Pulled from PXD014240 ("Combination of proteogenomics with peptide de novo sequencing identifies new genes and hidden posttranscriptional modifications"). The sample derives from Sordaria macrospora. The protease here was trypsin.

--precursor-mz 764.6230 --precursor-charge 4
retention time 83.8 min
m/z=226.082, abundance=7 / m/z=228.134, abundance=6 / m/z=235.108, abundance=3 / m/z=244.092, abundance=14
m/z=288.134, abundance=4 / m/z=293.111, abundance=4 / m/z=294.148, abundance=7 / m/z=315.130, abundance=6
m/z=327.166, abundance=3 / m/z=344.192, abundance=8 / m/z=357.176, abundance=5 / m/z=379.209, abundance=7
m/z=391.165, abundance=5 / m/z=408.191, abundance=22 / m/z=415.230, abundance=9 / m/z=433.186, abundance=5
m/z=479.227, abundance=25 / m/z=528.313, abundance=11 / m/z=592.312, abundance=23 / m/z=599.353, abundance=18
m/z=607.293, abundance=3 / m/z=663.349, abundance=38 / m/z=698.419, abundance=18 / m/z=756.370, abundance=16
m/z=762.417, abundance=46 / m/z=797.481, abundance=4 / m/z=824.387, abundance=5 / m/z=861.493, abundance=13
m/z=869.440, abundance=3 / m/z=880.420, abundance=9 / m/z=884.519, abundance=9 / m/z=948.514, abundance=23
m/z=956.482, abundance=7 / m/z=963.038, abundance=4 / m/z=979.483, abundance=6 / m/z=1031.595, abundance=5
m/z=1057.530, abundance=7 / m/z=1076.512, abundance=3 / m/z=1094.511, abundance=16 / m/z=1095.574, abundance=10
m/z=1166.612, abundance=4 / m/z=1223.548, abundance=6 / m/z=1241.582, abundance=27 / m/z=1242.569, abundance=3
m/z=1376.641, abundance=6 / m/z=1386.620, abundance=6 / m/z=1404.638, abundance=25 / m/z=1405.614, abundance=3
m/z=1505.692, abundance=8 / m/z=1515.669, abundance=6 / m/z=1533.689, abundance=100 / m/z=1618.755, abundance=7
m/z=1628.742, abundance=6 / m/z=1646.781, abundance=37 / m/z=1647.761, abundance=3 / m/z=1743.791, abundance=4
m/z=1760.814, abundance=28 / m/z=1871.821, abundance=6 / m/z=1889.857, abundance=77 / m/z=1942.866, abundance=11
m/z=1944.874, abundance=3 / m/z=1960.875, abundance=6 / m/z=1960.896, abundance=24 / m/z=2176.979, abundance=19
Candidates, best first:
1. HAGIKEEDVDFYEINEAFSVVALANM[Oxidation]K - 99%
PTMs: oxidation on M26
Calculated monoisotopic mass: 3054.4645 Da
Matched intensity: 87%
Taxon: Sordaria macrospora
Measured neutral mass: 3054.463 Da
Residues the ladder does not order: H1-I4, K5-D8, M26-K27
Explained peaks: b(13)+ at 1533.689 | b(16)+ at 1889.857 | y(7)+ at 762.417 | y(6)+ at 663.349 | b(14)+ at 1646.781 | b(15)+ at 1760.814 | b(11)+ at 1241.582 | y(4)+ at 479.227 | b(12)+ at 1404.638 | b(17)+ at 1960.896 | y(5)+ at 592.312 | y(9)+ at 948.514 | y(3)+ at 408.191 | b(19)-H2O+ at 2176.979 | y(7)-CH4SO+ at 698.419 | y(6)-CH4SO+ at 599.353 | b(10)+ at 1094.511 | int. NE at 244.092 | y(8)+ at 861.493 | b(17)-H2O+ at 1942.866 | y(5)-CH4SO+ at 528.313 | y(9)-CH4SO+ at 884.519 | y(4)-CH4SO+ at 415.230 | b(8)+ at 880.420 | a(13)+ at 1505.692 | y(3)-CH4SO+ at 344.192 | int. NE-H2O at 226.082 | y(2)+ at 294.148 | b(4)+ at 379.209 | b(12)-H2O+ at 1386.620 | int. NEA at 315.130 | b(9)+ at 979.483 | a(12)+ at 1376.641 | b(13)-H2O+ at 1515.669 | int. IN at 228.134 | y(3)-NH3+ at 391.165 | int. EIN at 357.176 | y(10)-CH4SO+ at 1031.595 | y(11)+ at 1166.612 | int. YE at 293.111 | b(15)-NH3+ at 1743.791 | b(10)-H2O+ at 1076.512 | int. FS at 235.108 | b(9)+++ at 327.166